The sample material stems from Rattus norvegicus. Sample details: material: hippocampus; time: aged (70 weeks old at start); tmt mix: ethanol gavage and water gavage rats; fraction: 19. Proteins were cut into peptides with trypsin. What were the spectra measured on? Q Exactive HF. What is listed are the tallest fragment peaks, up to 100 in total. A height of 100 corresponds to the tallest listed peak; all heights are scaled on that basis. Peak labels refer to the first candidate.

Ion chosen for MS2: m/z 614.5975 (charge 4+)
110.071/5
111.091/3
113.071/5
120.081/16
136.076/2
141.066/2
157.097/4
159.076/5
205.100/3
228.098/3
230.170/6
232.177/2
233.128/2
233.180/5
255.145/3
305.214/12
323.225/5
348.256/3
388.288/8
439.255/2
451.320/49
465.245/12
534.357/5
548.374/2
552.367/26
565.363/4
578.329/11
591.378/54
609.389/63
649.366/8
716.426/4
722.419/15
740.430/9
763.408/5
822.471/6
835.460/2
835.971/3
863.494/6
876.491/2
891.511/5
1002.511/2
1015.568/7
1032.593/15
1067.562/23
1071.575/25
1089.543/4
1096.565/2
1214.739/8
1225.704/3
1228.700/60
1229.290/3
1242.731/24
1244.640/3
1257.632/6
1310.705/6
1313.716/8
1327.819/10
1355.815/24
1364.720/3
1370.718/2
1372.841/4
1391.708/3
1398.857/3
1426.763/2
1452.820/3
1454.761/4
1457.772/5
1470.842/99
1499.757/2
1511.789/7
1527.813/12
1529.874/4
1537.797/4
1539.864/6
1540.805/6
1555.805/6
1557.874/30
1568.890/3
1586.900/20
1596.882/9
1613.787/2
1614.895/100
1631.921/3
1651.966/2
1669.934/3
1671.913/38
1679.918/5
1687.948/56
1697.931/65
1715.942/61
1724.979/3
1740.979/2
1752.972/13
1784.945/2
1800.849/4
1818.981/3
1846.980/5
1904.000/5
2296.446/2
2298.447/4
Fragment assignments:
  451.320 y(1) +K[TMTpro]
  552.367 y(2) +T
  609.389 y(3) +G
  740.430 y(4) +M
  465.245 b(1) +[TMTpro]-C[Carbamidomethyl]
  578.329 b(2) +L
  649.366 b(3) +A
  763.408 b(4) +N
  876.491 b(5) +L
  1032.593 b(6) +R
  1242.731 b(8) +PL
  1355.815 b(9) +L
  1470.842 b(10) +D
  1557.874 b(11) +S
  1614.895 b(12) +G
  1715.942 b(13) +T
  1846.980 b(14) +M
  1904.000 b(15) +G
  534.357 y(2)-H2O
  591.378 y(3)-H2O
  722.419 y(4)-H2O
  1015.568 b(6)-NH3
  1225.704 b(8)-NH3
  1452.820 b(10)-H2O
  1539.864 b(11)-H2O
  1596.882 b(12)-H2O
  1697.931 b(13)-H2O
  1214.739 a(8)
  1327.819 a(9)
  1529.874 a(11)
  1586.900 a(12)
  1687.948 a(13)
  1818.981 a(14)
  141.066 GT-H2O internal
  159.076 GT internal
  439.255 PLLD internal
  305.214 cleaved tag
Call: [TMTpro]-C[Carbamidomethyl]LANLRPLLDSGTMGTK[TMTpro], probability 99%
PTMs: a TMTpro tag on the N-terminus, carbamidomethylation on C1 and a TMTpro tag on K17
Molecular formula: C93[13C]14H185N25[15N]4O31S2
Bonds covered: 15 of 16
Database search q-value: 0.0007
Source protein: Ubiquitin-like modifier activating enzyme 6 (Uba6, A0ABK0LTY5)
Residues: 845-861
Protein's organism: Rattus norvegicus
Measured neutral mass: 2454.361 Da